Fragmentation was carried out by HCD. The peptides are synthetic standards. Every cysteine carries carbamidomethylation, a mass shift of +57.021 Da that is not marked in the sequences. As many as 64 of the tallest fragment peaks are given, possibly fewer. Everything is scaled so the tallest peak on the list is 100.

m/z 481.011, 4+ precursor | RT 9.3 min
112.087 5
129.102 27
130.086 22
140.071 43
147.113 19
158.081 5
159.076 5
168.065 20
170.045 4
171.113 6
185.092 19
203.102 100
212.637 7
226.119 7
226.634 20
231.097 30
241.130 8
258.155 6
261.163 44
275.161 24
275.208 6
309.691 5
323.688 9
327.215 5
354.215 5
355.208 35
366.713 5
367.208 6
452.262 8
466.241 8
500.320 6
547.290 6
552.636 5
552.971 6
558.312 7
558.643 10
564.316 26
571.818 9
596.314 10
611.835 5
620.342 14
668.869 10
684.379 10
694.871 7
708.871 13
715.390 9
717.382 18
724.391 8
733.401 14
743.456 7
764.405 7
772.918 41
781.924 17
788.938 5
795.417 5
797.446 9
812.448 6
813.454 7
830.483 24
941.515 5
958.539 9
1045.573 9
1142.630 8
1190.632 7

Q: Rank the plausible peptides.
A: TEPTRPPPSQSSRPQKK
Confidence: 99%
Alternatives: n/a

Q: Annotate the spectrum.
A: [(112.087, "imm R-17"), (129.102, "y1-18"), (130.086, "y1-17"), (147.113, "y1"), (203.102, "a2"), (231.097, "b2"), (275.208, "y2"), (354.215, "internal PQK"), (355.208, "internal PTR"), (452.262, "internal PTRP"), (500.320, "y4"), (564.316, "y15^3"), (571.818, "y10^2"), (611.835, "y11-17^2"), (620.342, "y11^2"), (668.869, "y12^2"), (743.456, "y6"), (788.938, "y14-17^2"), (797.446, "y14^2"), (813.454, "y7-17"), (830.483, "y7"), (941.515, "y8-17"), (958.539, "y8"), (1045.573, "y9"), (1142.630, "y10")]

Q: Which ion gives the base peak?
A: It is a2 at m/z 203.102: the first 2 residues (TE), charge 1+, minus CO.

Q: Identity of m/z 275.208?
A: At m/z 275.208: y2, corresponding to the last 2 residues (KK), charge 1+.